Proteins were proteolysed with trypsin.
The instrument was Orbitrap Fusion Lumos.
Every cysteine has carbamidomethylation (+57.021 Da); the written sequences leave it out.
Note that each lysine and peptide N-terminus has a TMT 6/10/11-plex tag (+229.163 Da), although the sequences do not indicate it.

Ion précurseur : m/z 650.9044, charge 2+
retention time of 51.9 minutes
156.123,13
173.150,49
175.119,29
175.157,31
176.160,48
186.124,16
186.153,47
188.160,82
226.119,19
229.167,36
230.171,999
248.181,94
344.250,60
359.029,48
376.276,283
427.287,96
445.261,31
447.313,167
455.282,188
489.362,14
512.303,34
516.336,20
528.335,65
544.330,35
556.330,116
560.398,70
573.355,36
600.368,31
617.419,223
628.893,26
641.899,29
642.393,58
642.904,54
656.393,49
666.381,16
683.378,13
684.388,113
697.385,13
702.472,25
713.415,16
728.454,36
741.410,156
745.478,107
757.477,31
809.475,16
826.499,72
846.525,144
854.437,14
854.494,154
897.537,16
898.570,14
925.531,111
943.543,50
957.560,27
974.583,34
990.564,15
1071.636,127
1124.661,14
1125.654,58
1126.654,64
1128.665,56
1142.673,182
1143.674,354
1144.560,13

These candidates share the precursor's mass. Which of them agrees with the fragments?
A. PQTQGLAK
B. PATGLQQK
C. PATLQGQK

The answer is PQTQGLAK, option A. Counting the matched b and y ions gives 13 for A, 5 for B and 3 for C.

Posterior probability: 99%
Marked peaks: 376.276: y1 | 447.313: y2 | 560.398: y3 | 617.419: y4 | 745.478: y5 | 846.525: y6 | 974.583: y7 | 455.282: b2 | 556.330: b3 | 684.388: b4 | 741.410: b5 | 854.494: b6 | 925.531: b7 | 728.454: y5-NH3 | 957.560: y7-NH3 | 666.381: b4-H2O | 427.287: a2 | 528.335: a3 | 656.393: a4 | 713.415: a5 | 826.499: a6 | 897.537: a7 | 641.899: p-H2O++ | 642.393: p-NH3++ | 230.171: tag ion